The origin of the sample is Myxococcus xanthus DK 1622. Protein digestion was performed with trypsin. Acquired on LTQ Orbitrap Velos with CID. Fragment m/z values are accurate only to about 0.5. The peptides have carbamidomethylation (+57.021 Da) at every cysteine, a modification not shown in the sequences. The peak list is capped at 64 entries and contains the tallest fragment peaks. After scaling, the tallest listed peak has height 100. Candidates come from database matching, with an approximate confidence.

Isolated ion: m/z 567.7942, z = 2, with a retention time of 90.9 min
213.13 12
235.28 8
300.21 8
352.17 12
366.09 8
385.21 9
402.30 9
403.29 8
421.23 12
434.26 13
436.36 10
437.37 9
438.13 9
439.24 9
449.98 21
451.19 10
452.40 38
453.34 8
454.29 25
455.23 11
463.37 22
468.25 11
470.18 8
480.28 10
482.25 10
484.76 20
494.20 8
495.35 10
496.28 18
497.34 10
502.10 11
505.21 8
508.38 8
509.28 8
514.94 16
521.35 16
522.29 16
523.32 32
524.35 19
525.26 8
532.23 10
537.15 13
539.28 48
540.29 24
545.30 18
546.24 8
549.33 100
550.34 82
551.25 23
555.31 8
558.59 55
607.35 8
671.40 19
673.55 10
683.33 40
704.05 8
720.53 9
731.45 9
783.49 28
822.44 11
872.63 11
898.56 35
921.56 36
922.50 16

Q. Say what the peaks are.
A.
| m/z | ion |
|---|---|
| 352.17 | y3 |
| 434.26 | b4-H2O |
| 452.40 | b4 |
| 453.34 | b4 M+1 |
| 549.33 | b5 |
| 558.59 | p-H2O²⁺ |
| 683.33 | y6 |
| 783.49 | b7 |
| 898.56 | b8 |

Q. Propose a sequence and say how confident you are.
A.
- QLPLPAYDFA (confidence 0.98)

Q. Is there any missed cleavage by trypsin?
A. Missed sites: 0.

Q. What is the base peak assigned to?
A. The peak at m/z 549.33 is assigned to b5, which represents the first 5 residues (QLPLP), charge 1+.

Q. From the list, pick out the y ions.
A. y3 and y6.